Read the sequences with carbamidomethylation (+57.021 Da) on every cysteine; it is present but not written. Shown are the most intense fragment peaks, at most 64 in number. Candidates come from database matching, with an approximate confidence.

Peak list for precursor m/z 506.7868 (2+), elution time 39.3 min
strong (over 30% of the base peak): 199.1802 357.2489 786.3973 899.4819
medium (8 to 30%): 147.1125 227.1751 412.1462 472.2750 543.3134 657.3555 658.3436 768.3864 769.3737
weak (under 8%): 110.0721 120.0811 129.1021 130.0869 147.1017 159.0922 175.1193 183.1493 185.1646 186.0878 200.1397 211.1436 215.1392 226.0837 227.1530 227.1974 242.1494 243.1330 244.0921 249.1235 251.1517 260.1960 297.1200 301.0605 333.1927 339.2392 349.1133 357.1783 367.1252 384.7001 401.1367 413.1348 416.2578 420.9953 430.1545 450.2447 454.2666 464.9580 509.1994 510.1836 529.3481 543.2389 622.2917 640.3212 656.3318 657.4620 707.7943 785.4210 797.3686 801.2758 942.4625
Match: LLQN[+0.9840]ADPLK, 50%; alternatively LLQ[+0.9840]NADPLK, 45%
Same sequence; the site is what is uncertain.
Observed mass: 1011.559 Da
Labelled peaks (first sequence):
129.10  y1-H2O
130.09  y1-NH3
147.11  y1
183.15  internal PL-CO
199.18  a2
211.14  internal PL
227.18  b2
242.15  internal LQ
244.09  internal QN[+0.9840]
260.20  y2
339.24  y3-H2O
357.18  internal LQN[+0.9840]
357.25  y3
384.70  y7-H2O^2
430.15  internal QN[+0.9840]AD
450.24  y8^2
454.27  y4-H2O
472.28  y4
543.31  y5
658.34  y6
768.39  y7-H2O
769.37  y7-NH3
786.40  y7
899.48  y8

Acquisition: Organism: Homo sapiens. Ion dissociation was performed by HCD.